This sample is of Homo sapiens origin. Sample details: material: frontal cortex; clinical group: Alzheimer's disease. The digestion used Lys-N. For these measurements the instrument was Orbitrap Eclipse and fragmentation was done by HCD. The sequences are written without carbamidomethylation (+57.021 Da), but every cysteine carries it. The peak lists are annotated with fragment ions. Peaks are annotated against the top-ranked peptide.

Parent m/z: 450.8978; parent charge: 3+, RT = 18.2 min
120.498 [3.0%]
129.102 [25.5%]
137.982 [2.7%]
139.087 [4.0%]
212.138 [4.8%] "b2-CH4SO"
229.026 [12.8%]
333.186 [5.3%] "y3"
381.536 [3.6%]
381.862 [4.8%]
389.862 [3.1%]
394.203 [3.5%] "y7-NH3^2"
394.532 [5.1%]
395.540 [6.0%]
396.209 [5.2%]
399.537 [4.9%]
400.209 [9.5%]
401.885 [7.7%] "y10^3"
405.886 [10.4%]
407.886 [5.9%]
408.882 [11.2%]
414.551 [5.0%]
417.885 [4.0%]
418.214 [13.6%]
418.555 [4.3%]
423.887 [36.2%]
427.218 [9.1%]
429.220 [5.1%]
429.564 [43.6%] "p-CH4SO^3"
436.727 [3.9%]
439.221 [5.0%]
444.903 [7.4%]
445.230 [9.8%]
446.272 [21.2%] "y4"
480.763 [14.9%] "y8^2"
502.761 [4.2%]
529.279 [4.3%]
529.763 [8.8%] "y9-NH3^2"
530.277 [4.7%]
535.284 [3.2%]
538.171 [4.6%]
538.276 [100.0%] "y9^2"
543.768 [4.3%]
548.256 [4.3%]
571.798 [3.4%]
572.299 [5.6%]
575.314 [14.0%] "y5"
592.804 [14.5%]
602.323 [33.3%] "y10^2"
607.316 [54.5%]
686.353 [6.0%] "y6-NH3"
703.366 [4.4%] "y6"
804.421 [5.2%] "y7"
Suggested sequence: M[+15.9949]KDRTQELRSA, probability 99%
Bonds covered: 8 of 10
Protein match: Syntaxin-1B (STX1B, P61266)
Residues: 1-11
Organism: Homo sapiens
Residues the ladder does not order: R9-A11